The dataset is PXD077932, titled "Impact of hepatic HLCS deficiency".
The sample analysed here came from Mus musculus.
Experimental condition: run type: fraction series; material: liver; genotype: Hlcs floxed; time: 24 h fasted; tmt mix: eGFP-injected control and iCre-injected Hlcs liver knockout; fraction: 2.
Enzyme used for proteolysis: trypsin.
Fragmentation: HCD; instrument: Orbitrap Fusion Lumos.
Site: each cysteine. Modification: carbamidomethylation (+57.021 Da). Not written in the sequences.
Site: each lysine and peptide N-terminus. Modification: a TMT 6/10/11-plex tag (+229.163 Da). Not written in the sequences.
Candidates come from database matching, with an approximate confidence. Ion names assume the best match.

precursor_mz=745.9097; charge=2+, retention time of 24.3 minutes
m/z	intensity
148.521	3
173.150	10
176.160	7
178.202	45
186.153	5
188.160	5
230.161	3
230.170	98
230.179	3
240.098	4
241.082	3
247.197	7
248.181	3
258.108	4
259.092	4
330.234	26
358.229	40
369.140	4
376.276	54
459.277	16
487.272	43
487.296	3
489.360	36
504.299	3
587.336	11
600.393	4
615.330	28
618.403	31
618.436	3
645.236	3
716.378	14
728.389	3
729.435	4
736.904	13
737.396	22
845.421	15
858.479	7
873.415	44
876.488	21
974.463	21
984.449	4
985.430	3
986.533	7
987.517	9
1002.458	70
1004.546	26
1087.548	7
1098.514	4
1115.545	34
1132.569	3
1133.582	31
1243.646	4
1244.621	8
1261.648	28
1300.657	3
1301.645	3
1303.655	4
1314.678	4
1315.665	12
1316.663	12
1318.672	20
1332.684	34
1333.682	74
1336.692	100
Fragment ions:
intact tag	230.170
int(EQ-H2O)	240.098
int(EE-H2O)	241.082
int(EQ)	258.108
int(EE)	259.092
a1+	330.234
b1+	358.229
y1+	376.276
a2+	459.277
b2+	487.272
y2+	489.360
a3+	587.336
y3-H2O+	600.393
b3+	615.330
y3+	618.403
y4-H2O+	729.435
precursor-H2O++	736.904
precursor-NH3++	737.396
a5+	845.421
y5-H2O+	858.479
b5+	873.415
y5+	876.488
a6+	974.463
b6-H2O+	984.449
b6-NH3+	985.430
y6-H2O+	986.533
y6-NH3+	987.517
b6+	1002.458
y6+	1004.546
a7+	1087.548
b7-NH3+	1098.514
b7+	1115.545
y7+	1133.582
Peptide: QEQEEELK
Posterior probability: 99%
Also possible: none found
Modifications: only the fixed ones; Formula: C58[13C]8H109N13[15N]2O23; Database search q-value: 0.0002; Protein match: DnaJ homolog subfamily C member 25 (Dnajc25, A2ALW5); Residues: 321-328; Neutral mass: 1489.805 Da; Residues the ladder does not order: none